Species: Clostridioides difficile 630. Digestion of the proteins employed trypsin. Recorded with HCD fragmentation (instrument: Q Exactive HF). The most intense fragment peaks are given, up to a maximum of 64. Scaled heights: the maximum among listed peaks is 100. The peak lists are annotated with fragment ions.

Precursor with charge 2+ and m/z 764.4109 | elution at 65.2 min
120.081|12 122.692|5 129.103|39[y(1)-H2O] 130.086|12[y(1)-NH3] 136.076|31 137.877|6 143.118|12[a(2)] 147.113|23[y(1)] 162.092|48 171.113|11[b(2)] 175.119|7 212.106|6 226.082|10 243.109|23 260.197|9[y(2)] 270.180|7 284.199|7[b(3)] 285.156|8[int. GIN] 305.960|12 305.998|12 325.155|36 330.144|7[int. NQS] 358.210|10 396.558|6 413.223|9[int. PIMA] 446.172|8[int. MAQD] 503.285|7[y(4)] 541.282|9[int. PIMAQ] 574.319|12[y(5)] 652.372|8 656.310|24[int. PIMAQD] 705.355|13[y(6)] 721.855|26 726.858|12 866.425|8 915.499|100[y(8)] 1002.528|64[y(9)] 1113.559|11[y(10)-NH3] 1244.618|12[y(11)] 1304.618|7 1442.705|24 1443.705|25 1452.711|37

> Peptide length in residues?
14 residues.

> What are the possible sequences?
LGINQSPIMAQDIK
Confidence: secure